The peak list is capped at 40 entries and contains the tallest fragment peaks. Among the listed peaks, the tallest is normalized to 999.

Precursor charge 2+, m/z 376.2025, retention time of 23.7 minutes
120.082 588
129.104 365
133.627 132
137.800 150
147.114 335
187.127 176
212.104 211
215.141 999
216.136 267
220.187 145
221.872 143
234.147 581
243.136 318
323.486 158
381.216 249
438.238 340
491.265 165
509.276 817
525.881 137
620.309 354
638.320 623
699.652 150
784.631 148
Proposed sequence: LEAGFSK (99%)
Modifications: none | Chemical formula: C34H54N8O11 | Calculated monoisotopic mass: 750.3912 Da | Error: -1.0 ppm | Bonds covered: 6 of 6 | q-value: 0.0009 | Source protein: arginine kinase (LOC113501645, A0A7E5WD74) | Species: Trichoplusia ni
Annotation:
120.082 588 imm(F)
129.104 365 y1-H2O
133.627 132 ?
137.800 150 ?
147.114 335 y1
187.127 176 ?
212.104 211 ?
215.141 999 a2
216.136 267 y2-H2O
220.187 145 ?
221.872 143 ?
234.147 581 y2
243.136 318 b2
323.486 158 ?
381.216 249 y3
438.238 340 y4
491.265 165 y5-H2O
509.276 817 y5
525.881 137 ?
620.309 354 y6-H2O
638.320 623 y6
699.652 150 ?
784.631 148 ?

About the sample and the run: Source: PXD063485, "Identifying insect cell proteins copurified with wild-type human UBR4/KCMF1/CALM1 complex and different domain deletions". Organism(s): Trichoplusia ni. Experimental condition: strain: High Five cells; material: purified recombinant human UBR4/KCMF1/CALM1 complex with copurified insect proteins; extract: HisTrap affinity and size-exclusion purification. Proteins were proteolysed with trypsin. Which instrument and fragmentation? Orbitrap Exploris 480 and HCD.